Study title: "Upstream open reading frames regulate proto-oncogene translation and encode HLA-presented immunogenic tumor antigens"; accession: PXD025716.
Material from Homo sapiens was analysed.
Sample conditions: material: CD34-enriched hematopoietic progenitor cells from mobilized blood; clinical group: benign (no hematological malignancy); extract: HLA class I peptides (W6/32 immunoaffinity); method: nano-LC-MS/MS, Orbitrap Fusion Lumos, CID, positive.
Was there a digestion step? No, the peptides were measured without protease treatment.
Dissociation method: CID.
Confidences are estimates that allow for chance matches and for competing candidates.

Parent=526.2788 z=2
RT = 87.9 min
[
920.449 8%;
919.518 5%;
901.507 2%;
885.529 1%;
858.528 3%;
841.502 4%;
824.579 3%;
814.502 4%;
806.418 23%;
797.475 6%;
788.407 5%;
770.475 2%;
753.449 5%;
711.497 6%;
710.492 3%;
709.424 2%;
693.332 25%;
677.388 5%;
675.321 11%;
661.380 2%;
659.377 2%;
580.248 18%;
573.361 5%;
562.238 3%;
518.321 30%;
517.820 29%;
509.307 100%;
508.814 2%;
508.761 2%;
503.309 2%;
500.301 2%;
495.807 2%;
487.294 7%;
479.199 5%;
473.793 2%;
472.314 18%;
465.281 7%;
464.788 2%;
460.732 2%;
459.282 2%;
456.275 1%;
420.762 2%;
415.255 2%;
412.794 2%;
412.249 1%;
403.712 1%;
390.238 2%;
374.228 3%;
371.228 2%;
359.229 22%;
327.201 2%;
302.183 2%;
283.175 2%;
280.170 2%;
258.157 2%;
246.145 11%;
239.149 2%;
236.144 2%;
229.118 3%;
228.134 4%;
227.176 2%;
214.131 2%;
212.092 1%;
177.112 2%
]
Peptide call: SLMM[Oxidation]TIINL 55%; or SLM[Oxidation]MTIINL 40%
Protein's organism: Homo sapiens; Measured neutral mass: 1050.543 Da
Fragment ions (first sequence): 693.332 [b6]; 806.418 [b7]; 359.229 [y3]; 580.248 [b5]; 472.314 [y4]; 675.321 [b6-H2O]; 246.145 [y2]; 788.407 [b7-H2O]; 573.361 [y5]; 479.199 [b4]; 228.134 [y2-H2O]; 562.238 [b5-H2O]; 229.118 [y2-NH3]
Looks chimeric with: YLITSVELL (2+, m/z 525.81): 374.228 [y3]; 390.238 [b3]; 661.380 [y6]; 677.388 [b6]; 919.518 [b8]